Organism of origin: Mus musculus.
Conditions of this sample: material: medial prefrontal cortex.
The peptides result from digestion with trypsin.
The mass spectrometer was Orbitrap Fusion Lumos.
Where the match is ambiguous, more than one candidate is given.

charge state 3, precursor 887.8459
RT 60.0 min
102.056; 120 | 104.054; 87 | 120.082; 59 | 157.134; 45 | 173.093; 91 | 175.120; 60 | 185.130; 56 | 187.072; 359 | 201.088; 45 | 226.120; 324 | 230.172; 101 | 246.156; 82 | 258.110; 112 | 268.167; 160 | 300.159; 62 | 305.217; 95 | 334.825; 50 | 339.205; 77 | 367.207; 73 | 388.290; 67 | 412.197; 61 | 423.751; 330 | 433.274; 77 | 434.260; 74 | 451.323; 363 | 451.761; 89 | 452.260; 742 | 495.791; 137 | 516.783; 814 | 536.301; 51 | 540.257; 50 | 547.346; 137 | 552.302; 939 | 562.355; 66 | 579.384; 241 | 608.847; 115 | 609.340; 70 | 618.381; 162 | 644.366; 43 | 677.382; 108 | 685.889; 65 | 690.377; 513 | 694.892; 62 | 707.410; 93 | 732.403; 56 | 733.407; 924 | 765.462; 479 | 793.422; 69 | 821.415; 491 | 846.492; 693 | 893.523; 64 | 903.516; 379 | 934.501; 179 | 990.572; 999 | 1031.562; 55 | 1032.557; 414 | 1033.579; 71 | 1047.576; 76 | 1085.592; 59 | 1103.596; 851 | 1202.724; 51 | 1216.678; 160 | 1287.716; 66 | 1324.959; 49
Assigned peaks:
* 451.323 = y1 +K[TMTpro]
* 579.384 = y2 +Q
* 765.462 = y3 +W
* 893.523 = y4 +Q
* 990.572 = y5 +P
* 495.791 = y5^2
* 1202.724 = y7 +VI
* 434.260 = b1 +[TMTpro]-E
* 547.346 = b2 +I
* 618.381 = b3 +A
* 733.407 = b4 +D
* 846.492 = b5 +L
* 903.516 = b6 +G
* 1032.557 = b7 +E
* 1103.596 = b8 +A
* 1216.678 = b9 +L
* 1287.716 = b10 +A
* 562.355 = y2-NH3
* 1085.592 = b8-H2O
* 157.134 = int(IA-CO)
* 173.093 = int(AT)
* 185.130 = int(IA)
* 187.072 = int(AD)
* 201.088 = int(EA)
* 226.120 = int(PQ)
* 258.110 = int(GEA)
* 300.159 = int(IAD)
* 339.205 = int(IPQ)
* 540.257 = int(PQWQ)
* 102.056 = imm. E
* 305.217 = intact tag
Sequence: [TMTpro]-EIADLGEALATAVIPQWQK[TMTpro] [near certain]
Mods: a TMTpro tag on the N-terminus and a TMTpro tag on K19
Molecular formula: C109[13C]14H199N25[15N]4O35
Theoretical neutral mass: 2660.5034 Da
Precursor error: +4.7 ppm
Cleavages seen: 16 of 18
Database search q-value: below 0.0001
From protein: Alanine--tRNA ligase, cytoplasmic (Aars1, Q8BGQ7)
Location: 794-812
Observed mass: 2660.516 Da
Residues whose order the peaks leave open: T11-A12, V13-I14